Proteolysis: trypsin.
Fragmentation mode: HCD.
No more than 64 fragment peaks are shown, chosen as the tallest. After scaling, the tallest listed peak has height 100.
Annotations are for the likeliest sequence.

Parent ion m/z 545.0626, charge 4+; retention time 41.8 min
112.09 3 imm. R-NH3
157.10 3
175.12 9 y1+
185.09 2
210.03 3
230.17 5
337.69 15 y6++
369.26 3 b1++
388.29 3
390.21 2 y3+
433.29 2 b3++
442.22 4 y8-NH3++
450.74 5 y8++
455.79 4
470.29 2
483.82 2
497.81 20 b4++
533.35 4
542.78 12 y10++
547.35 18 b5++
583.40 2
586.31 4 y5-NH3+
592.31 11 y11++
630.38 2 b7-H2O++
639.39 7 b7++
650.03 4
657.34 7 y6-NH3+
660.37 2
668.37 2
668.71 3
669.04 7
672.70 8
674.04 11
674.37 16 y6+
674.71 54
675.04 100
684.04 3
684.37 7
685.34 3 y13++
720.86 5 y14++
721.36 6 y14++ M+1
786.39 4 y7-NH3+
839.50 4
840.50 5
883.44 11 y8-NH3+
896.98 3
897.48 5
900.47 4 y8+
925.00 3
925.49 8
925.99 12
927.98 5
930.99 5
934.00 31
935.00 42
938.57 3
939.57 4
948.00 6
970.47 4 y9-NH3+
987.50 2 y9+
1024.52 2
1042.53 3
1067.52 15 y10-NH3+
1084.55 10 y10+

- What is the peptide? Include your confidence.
  1) [+304.2071]-K[+304.2071]AGEVPSPEAGRNTR [99%]

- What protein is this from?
  Mitochondrial fission process protein 1 (Mtfp1, Q9CRB8, Mus musculus), residues 62 to 76.